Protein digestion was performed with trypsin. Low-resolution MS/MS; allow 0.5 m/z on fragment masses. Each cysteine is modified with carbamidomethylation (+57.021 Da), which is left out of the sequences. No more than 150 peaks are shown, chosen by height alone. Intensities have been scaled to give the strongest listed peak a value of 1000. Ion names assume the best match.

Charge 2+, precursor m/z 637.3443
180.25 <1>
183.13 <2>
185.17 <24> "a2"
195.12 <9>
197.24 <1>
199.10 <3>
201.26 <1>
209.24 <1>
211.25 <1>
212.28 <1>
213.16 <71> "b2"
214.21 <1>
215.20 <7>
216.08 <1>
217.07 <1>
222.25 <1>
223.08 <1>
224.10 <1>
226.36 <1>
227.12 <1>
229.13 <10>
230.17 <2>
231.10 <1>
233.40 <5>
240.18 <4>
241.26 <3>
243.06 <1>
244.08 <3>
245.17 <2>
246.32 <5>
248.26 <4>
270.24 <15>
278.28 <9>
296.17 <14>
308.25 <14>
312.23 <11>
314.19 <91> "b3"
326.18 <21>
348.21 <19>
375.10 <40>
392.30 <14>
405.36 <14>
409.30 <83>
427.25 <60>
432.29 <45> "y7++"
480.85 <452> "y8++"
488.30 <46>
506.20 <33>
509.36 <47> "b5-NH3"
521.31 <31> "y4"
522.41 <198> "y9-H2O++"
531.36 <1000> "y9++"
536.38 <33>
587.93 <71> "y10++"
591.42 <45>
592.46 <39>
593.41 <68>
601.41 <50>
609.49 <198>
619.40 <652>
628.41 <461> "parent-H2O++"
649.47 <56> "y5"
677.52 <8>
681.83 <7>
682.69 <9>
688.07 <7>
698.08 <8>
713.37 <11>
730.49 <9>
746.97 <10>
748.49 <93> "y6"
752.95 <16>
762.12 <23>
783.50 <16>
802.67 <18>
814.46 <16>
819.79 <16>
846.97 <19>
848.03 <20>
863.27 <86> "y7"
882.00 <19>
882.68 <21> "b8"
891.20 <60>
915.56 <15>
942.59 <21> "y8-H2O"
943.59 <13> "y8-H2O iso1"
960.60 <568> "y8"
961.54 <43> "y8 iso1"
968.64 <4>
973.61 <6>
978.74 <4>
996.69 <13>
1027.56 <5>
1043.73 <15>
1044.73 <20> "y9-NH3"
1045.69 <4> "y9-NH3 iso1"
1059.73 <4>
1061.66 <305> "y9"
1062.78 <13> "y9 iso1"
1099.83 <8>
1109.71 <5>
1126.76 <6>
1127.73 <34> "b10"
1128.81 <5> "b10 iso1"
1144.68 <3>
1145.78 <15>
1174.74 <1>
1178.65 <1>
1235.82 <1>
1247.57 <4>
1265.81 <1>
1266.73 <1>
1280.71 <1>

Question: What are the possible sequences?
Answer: VITPDVKENMK - 0.99